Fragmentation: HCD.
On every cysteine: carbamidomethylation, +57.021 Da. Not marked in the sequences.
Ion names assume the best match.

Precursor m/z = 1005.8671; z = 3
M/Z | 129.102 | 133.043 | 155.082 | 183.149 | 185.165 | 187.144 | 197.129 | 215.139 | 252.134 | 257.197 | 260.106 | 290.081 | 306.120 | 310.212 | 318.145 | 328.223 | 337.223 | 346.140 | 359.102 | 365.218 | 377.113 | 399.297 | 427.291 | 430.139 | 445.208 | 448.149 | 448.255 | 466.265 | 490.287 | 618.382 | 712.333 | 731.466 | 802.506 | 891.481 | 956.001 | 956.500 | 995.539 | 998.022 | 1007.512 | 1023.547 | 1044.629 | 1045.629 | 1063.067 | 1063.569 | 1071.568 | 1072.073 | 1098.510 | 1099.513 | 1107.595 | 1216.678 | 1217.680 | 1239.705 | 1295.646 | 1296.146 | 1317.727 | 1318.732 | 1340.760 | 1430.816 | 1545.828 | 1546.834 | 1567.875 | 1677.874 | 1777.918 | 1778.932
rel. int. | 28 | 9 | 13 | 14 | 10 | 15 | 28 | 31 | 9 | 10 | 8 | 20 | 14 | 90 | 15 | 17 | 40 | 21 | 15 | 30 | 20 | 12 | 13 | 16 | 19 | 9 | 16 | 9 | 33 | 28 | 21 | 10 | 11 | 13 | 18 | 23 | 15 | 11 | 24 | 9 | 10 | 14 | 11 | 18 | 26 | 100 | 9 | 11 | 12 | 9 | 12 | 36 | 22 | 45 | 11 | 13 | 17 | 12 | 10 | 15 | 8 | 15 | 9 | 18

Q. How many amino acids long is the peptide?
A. A total of 28 residues.

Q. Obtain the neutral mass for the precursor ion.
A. Multiplying (m/z − 1.00728) by 3 gives a neutral mass of 3014.579 Da.

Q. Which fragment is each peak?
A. 133.043 = imm C(cam), 187.144 = a2, 197.129 = b2-H2O, 215.139 = b2, 252.134 = internal PGP, 310.212 = b3-H2O, 328.223 = b3, 359.102 = internal CES-H2O, 365.218 = internal PGPI, 377.113 = internal CES, 399.297 = a4, 427.291 = b4, 448.149 = internal CESA, 466.265 = internal PGPIT, 490.287 = y4, 618.382 = y5, 731.466 = y6, 802.506 = y7, 1044.629 = y9, 1063.067 = y20-NH3(2+), 1063.569 = y20-NH3(2+) isotope, 1071.568 = y20(2+), 1216.678 = y11, 1217.680 = y11 isotope, 1317.727 = y12, 1318.732 = y12 isotope, 1430.816 = y13, 1545.828 = y14, 1546.834 = y14 isotope, 1777.918 = y16, 1778.932 = y16 isotope

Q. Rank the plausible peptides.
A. LTLVCESAPGPITMDLTGDLEALKKETI - almost certain, 99%

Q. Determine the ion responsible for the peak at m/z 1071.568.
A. That peak, m/z 1071.568, is y20(2+): the last 20 residues (PGPITMDLTGDLEALKKETI), charge 2+.